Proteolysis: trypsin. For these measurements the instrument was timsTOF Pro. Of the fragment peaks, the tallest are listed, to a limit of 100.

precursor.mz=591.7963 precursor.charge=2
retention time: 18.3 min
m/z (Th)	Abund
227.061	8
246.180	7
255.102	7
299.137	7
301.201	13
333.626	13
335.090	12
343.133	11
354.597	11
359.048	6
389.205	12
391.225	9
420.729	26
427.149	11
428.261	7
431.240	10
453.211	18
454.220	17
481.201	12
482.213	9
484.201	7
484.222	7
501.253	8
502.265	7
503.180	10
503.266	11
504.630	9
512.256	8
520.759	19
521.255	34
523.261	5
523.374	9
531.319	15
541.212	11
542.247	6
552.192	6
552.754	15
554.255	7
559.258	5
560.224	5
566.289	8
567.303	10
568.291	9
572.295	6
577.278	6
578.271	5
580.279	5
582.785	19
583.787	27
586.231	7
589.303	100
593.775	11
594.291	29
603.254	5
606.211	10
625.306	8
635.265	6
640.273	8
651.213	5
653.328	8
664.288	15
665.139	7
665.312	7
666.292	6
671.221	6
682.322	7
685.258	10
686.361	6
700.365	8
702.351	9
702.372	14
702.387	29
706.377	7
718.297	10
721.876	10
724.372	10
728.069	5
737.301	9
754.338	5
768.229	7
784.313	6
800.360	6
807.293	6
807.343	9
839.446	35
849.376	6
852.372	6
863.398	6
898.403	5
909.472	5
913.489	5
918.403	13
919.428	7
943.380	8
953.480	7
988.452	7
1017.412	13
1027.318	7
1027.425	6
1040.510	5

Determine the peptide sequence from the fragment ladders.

The uncharged mass of the precursor at m/z 591.7963 (2+) is 1181.578 Da.

Here is the y series, read from the C-terminus and starting from water plus a proton (19.018):
y(n) 431.240: +412.222 = a stretch that the mass alone does not identify
y(n) 502.265: +71.025 = A
y(n) 589.303: +87.038 = S
y(n) 702.387: +113.084 = L/I
y(n) 839.446: +137.059 = H
y(n) 953.480: +114.034 = N
y(n) 1040.510: +87.030 = S
Remainder from the last y ion to MH+: 142.08 = maybe A + A

b fragments, read from the N-terminus, starting with one proton (1.007):
b(n) 481.201: +480.194 = a stretch that the mass alone does not identify
b(n) 594.291: +113.090 = L/I

From these steps alone: <gap 142.08>SNHLSA<gap 412.222>. L stands for leucine or isoleucine, which have the same mass.

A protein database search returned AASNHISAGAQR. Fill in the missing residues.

AA weighs 142.074, for the gap of 142.08.
GAQR weighs 412.218, for the gap of 412.222.
Calculated mass 1181.590 Da; observed 1181.578 Da.

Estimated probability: 99%
Fragment annotation: 431.240 [y4], 502.265 [y5], 589.303 [y6], 702.387 [y7], 839.446 [y8], 953.480 [y9], 1040.510 [y10], 520.759 [y10++], 481.201 [b5], 594.291 [b6], 512.256 [y10-NH3++], 577.278 [b6-NH3], 664.288 [b7-NH3], 863.398 [b10-NH3], 582.785 [prec-H2O++]